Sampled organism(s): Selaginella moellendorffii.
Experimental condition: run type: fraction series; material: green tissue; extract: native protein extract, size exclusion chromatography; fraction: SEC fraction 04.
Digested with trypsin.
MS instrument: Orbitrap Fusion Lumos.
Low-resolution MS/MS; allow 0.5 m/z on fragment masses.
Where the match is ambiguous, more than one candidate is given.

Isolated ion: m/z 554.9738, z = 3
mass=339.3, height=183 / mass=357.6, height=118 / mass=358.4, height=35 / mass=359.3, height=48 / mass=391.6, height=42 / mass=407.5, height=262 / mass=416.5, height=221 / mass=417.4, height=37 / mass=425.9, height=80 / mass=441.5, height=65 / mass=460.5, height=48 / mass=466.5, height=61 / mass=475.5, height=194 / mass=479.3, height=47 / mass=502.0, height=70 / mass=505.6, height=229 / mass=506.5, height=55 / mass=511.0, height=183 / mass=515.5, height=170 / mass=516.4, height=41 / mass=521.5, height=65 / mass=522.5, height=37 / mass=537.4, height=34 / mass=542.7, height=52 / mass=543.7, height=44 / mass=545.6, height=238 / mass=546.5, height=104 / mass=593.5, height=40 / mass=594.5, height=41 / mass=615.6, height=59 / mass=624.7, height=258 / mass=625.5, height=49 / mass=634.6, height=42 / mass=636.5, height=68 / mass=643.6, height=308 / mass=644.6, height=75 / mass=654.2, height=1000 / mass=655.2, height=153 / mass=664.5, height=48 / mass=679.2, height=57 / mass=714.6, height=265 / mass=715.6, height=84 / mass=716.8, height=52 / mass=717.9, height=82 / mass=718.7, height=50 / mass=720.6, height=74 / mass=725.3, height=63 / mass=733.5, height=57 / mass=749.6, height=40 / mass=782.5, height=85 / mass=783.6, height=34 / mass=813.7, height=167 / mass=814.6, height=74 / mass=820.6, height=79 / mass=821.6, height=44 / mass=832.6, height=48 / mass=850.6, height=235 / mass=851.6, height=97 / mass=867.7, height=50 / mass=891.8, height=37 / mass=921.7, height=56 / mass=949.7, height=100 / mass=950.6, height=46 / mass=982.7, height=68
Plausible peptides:
1. EVQPAEPVVAQVPTAK, 0.99
PTMs: none; Formula: C74H123N19O24; Cleavages seen: 7 of 15; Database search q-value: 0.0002
Fragment ions: 339.3 -> b_3-18; 407.5 -> y_8^2; 416.5 -> y_4; 417.4 -> y_4 iso1; 475.5 -> b_9^2; 505.6 -> y_10^2; 511.0 -> b_10^2; 515.5 -> y_5; 516.4 -> y_5 iso1; 624.7 -> b_12^2; 636.5 -> b_6-18; 643.6 -> y_6; 644.6 -> y_6 iso1; 654.2 -> y_13^2; 714.6 -> y_7; 715.6 -> y_7 iso1; 733.5 -> b_7-18; 813.7 -> y_8; 814.6 -> y_8 iso1; 832.6 -> b_8-18; 850.6 -> b_8; 851.6 -> b_8 iso1; 949.7 -> b_9; 950.6 -> b_9 iso1